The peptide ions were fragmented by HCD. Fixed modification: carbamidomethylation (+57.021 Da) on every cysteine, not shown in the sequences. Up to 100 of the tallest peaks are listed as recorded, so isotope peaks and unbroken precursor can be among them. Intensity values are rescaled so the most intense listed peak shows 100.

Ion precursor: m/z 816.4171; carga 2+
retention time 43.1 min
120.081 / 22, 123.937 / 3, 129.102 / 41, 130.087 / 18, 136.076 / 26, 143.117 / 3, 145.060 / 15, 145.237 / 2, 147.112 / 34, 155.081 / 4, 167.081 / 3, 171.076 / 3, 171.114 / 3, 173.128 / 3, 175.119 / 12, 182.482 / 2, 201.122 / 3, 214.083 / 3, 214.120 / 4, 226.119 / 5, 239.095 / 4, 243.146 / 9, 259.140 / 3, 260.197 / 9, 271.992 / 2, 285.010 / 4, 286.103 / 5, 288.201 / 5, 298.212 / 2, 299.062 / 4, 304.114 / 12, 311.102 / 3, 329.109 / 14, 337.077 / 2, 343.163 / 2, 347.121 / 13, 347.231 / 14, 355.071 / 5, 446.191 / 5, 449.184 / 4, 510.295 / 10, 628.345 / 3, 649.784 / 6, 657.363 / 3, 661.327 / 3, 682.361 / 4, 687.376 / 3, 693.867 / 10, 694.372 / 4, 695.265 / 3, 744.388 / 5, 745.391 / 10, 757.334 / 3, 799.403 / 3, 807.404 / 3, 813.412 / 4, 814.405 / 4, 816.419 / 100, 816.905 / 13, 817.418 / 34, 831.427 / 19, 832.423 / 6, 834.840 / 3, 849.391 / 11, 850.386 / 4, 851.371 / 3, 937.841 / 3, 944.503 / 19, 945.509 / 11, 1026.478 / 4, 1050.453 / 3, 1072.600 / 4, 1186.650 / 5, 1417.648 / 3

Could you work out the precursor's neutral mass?
Result 1630.820 Da; calc: (m/z − 1.00728) × 2.

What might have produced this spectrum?
(+43.01)-TSDVNKLSSFYSLK, near certain

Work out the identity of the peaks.
ion	m/z
precursor++	816.419
y1-H2O	129.102
y1	147.112
Imm-Y	136.076
Imm-F	120.081
y7	831.427
y8	944.503
y1-NH3	130.087
b1	145.060
y3	347.231
b3-H2O	329.109
b3	347.121
y8 M+1	945.509
y4	510.295
y2	260.197
int NK	243.146
y7 M+1	832.423
y10	1186.650
y6	744.388
b4	446.191
y9	1072.600
y7-NH3	814.405
y7-H2O	813.412
int VN	214.120
int LS	201.122
int LS-CO	173.128
y5	657.363
b2-H2O	214.083
precursor-H2O++	807.404

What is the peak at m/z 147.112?
m/z 147.112 is identified as y1, representing the last residue (K), charge 1+.

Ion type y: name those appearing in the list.
y1, y2, y3, y4, y5, y6, y7, y8, y9 and y10.

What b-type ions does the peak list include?
b1, b3 and b4.

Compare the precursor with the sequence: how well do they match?
The error is -0.4 ppm relative to the theoretical m/z of 816.4174.